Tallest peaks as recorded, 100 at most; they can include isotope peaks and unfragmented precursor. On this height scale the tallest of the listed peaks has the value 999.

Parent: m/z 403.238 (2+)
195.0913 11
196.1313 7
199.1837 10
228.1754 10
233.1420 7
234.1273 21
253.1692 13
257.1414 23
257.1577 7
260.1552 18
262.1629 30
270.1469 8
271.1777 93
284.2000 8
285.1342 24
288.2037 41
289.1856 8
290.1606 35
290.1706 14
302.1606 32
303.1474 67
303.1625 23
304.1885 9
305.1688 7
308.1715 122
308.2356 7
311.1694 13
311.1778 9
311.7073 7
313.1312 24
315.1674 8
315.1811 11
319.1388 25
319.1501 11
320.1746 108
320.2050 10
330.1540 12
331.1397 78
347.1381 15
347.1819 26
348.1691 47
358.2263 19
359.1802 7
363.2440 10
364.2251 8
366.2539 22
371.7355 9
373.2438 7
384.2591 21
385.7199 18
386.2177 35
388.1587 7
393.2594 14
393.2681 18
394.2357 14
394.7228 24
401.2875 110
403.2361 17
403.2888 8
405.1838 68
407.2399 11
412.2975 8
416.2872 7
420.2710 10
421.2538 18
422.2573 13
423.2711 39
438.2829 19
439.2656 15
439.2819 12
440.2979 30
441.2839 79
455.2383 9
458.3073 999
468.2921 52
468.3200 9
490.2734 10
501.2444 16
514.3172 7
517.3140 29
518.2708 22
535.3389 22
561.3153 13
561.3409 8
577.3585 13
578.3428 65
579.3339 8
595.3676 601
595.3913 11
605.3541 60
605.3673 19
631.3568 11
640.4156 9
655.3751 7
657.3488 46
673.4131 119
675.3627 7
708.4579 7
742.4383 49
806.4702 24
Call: D[Dehydrated]LHGILR (confidence 85%); else another sequence or form (confidence 15%)
Mods: dehydration on D1; Theoretical neutral mass: 804.4606 Da; Backbone bonds with an ion: 6 of 6; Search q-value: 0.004; Observed mass: 804.461 Da
Labelled peaks: 288.2037 -> y2, 401.2875 -> y3, 458.3073 -> y4, 595.3676 -> y5, 708.4579 -> y6, 348.1691 -> b3, 405.1838 -> b4, 518.2708 -> b5, 631.3568 -> b6, 271.1777 -> y2-NH3, 384.2591 -> y3-NH3, 440.2979 -> y4-H2O, 441.2839 -> y4-NH3, 578.3428 -> y5-NH3, 330.1540 -> b3-H2O, 320.1746 -> a3, 394.2357 -> prec-H2O²⁺, 394.7228 -> prec-NH3²⁺, 403.2361 -> prec²⁺, 308.1715 -> internal-LHG, 421.2538 -> internal-LHGI

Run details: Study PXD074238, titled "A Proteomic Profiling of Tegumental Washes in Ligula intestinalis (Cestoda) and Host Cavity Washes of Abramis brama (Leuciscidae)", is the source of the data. Proteins were proteolysed with trypsin. Acquired on timsTOF Pro.